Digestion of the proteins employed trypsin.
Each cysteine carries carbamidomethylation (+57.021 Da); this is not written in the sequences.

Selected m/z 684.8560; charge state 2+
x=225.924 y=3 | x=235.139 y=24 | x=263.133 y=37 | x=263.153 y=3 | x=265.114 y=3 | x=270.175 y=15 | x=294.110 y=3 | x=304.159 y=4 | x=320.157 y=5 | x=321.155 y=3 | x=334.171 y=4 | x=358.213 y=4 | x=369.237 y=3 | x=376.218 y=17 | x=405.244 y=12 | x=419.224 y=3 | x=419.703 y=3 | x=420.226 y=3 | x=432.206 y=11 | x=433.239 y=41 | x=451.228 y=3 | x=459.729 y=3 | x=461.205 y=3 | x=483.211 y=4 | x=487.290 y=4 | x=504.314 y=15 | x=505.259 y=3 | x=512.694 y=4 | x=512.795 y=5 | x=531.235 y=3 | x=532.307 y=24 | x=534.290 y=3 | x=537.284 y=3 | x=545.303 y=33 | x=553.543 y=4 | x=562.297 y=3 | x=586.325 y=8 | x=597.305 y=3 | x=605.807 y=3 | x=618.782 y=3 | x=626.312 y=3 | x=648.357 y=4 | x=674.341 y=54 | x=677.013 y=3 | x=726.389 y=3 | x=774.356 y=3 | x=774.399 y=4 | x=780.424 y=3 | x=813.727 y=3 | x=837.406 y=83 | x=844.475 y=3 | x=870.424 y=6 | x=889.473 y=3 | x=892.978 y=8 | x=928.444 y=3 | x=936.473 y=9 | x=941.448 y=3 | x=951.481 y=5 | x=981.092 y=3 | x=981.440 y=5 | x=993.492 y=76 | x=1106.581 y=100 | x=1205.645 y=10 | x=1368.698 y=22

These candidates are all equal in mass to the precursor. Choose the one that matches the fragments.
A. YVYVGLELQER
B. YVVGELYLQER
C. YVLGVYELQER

C, peptide YVLGVYELQER. Matched b and y ion counts: 5 for A, 5 for B and 11 for C.

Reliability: 0.99
Fragment ions: {"a2": 235.139, "b2": 263.133, "y2": 304.159, "GVY internal": 320.157, "b3-H2O": 358.213, "b3": 376.218, "a4": 405.244, "b4": 433.239, "y7-H2O^2": 459.729, "a5": 504.314, "VYEL internal": 505.259, "b5": 532.307, "y4": 545.303, "y5": 674.341, "y6": 837.406, "y7": 936.473, "y8": 993.492, "y9": 1106.581, "y10": 1205.645, "p": 1368.698}